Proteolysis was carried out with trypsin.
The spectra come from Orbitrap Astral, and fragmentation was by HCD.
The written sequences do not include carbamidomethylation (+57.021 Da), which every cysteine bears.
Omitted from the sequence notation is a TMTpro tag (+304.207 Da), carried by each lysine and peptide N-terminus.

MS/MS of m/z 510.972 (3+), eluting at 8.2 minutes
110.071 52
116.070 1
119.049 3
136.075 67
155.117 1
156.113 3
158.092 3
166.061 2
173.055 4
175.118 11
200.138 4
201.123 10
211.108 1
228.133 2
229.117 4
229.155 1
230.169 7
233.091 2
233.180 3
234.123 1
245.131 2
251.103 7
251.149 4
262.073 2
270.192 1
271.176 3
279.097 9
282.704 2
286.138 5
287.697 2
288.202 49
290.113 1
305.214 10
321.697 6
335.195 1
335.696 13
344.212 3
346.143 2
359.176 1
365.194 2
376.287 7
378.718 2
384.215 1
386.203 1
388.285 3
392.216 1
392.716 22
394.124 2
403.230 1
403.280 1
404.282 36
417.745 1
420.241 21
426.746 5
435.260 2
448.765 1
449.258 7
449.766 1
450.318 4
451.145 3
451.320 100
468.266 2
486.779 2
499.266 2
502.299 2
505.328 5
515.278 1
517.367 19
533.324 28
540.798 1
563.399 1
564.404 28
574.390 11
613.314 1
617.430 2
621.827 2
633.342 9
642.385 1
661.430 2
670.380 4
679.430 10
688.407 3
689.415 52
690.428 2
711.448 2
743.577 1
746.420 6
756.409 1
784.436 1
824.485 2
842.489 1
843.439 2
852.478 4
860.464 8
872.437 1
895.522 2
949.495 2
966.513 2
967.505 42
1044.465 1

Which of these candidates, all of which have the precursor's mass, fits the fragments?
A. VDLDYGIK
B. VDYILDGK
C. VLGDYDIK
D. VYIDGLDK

(C)

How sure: very strong
Peak annotations: [(136.075, "immonium Y"), (173.055, "internal-GD"), (201.123, "internal-DI-CO"), (229.117, "internal-DI"), (251.103, "internal-DY-CO"), (279.097, "internal-DY"), (282.704, "y2++"), (286.138, "internal-LGD"), (305.214, "tag ion"), (376.287, "a1+"), (394.124, "internal-DYD"), (404.282, "b1+"), (451.145, "internal-GDYD"), (451.320, "y1+"), (499.266, "y6-NH3++"), (517.367, "b2+"), (564.404, "y2+"), (574.390, "b3+"), (679.430, "y3+"), (689.415, "b4+"), (824.485, "y4-H2O+"), (842.489, "y4+"), (852.478, "b5+"), (949.495, "b6-H2O+"), (967.505, "b6+")]
Likely co-fragmented peptide: DLHNLMVDLR (3+, m/z 510.62): y1+ 175.118, y2+ 288.202, y3+ 403.230, y4+ 502.299, b2+ 533.324, y5+ 633.342, b3+ 670.380, y6+ 746.420, y7+ 860.464